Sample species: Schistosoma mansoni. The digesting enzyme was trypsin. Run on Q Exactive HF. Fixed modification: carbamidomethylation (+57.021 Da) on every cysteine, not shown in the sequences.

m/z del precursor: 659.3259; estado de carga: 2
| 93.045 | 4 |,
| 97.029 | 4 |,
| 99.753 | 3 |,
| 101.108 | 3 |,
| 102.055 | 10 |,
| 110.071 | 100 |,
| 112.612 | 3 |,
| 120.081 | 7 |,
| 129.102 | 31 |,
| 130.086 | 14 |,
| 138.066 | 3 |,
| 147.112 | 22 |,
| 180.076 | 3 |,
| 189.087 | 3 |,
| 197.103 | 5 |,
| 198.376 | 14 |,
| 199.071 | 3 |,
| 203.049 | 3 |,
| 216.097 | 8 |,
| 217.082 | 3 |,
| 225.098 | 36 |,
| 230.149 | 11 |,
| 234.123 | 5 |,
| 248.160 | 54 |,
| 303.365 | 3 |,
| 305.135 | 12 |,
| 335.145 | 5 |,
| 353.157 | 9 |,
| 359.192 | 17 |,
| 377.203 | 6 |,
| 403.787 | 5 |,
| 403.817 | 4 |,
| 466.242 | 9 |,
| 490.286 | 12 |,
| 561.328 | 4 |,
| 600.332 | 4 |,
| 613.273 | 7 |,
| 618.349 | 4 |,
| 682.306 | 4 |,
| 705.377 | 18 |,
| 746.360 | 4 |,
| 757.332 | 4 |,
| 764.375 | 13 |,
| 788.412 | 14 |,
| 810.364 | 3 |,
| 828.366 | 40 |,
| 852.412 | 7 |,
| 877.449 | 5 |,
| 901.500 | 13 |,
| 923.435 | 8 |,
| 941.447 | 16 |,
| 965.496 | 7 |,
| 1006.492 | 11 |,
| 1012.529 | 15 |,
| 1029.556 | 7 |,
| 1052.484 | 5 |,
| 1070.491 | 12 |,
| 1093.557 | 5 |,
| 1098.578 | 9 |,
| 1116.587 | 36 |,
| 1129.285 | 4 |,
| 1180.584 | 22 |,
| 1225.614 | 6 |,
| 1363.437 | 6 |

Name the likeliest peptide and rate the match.
HSQLM[Oxidation]SGALETK
Probability: 0.99

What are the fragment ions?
{"Imm-K": 101.108, "Imm-E": 102.055, "Imm-H": 110.071, "y1-18": 129.102, "y1-17": 130.086, "y1": 147.112, "a2": 197.103, "internal SQ": 216.097, "b2": 225.098, "y2-18": 230.149, "y2": 248.160, "b3-18": 335.145, "b3": 353.157, "y3-18": 359.192, "y3": 377.203, "b4": 466.242, "y4": 490.286, "y5": 561.328, "y6-18": 600.332, "b5": 613.273, "y6": 618.349, "y7": 705.377, "b7": 757.332, "y8-64": 788.412, "b8": 828.366, "y8": 852.412, "b9-64": 877.449, "y9-64": 901.500, "b9-18": 923.435, "b9": 941.447, "y9": 965.496, "b10-64": 1006.492, "y10-64": 1029.556, "b10-18": 1052.484, "b10": 1070.491, "y10": 1093.557, "y11-64": 1116.587, "y11": 1180.584}

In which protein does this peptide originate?
Small ribosomal subunit protein uS13 (G4VH28), residues 95 to 106.